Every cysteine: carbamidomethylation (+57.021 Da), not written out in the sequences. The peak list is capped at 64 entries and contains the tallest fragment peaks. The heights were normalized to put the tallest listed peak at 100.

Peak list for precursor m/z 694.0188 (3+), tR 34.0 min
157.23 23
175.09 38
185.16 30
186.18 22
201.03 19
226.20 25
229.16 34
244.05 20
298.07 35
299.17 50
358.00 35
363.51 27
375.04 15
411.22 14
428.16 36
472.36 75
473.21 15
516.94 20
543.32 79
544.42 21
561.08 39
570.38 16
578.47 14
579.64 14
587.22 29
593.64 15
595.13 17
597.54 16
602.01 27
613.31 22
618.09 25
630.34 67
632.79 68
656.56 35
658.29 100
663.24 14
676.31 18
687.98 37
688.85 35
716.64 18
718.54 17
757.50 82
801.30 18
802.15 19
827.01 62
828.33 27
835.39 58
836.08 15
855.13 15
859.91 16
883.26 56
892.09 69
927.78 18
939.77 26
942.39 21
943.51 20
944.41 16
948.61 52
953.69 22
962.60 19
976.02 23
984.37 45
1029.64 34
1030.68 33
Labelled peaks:
157.23  a2 or y1-H2O
175.09  y1
185.16  b2
298.07  b3
299.17  y4++
411.22  b4
428.16  y6++
595.13  y14+++
613.31  b11++
632.79  y15+++
656.56  y16+++
687.98  prec-H2O+++
835.39  y13++
855.13  y6
892.09  y14++
948.61  y15++
953.69  b16++
984.37  y7
Peptide matches:
1. LALIEAEAREEEEHRER [very high, 99%]
Mods: none | Error: +0.0 ppm | Backbone bonds with an ion: 8 of 16 | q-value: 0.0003 | Residues whose order the peaks leave open: E5-E10, H14-E16

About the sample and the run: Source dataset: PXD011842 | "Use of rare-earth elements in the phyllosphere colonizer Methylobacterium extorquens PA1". Organism of origin: Methylorubrum extorquens PA1. Sample details: strain: PA1; material: bacterial cells. The peptides come from proteins digested with trypsin. Acquisition: HCD on Orbitrap Fusion. Fragment m/z values are accurate only to about 0.5.